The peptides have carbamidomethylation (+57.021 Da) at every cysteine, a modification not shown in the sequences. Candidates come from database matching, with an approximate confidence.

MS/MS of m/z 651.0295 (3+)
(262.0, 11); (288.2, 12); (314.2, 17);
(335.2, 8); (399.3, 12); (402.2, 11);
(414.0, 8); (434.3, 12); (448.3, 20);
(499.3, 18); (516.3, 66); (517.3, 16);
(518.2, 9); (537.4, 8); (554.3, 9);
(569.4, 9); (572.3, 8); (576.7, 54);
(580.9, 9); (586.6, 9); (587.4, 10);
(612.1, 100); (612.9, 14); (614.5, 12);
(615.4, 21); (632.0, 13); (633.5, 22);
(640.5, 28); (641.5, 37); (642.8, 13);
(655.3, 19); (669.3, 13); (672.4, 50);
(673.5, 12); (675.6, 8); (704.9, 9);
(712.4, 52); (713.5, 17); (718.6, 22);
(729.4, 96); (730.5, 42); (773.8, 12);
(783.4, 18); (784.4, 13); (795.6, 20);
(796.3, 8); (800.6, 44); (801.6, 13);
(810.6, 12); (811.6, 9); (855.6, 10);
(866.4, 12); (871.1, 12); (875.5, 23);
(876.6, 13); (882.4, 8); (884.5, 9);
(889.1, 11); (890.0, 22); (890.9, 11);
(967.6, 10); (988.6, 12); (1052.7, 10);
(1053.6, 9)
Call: VAALNALAAAADVAGGVNNIR
Confidence: 99%
PTMs: none; Formula: C83H143N27O27; Intensity explained: 55%; Cleavages seen: 12 of 20; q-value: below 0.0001; Protein match: Endoribonuclease L-PSP (H641_04986, U1FCN7); Order taken from the database: V1-A3, L4-A8, A10-D12
Fragment ions: y2 = 288.2, y3 = 402.2, y4 = 516.3, y5 = 615.4, y6 = 672.4, y7 = 729.4, y8 = 800.6, y13^2 = 614.5, y18^2 = 855.6, b9 = 795.6, b12 = 1052.7, b13^2 = 576.7, b14^2 = 612.1, b15^2 = 640.5, b17^2 = 718.6, b20^2 = 889.1, y6-NH3 = 655.3, y8-NH3 = 783.4, y4 iso1 = 517.3, y6 iso1 = 673.5, y7 iso1 = 730.5, y8 iso1 = 801.6

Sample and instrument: Organism(s): Cutibacterium granulosum DSM 20700. Protein cleavage by trypsin. The fragmentation method was CID, and the measurements were made on Orbitrap Fusion Lumos. Fragment m/z values are accurate only to about 0.5.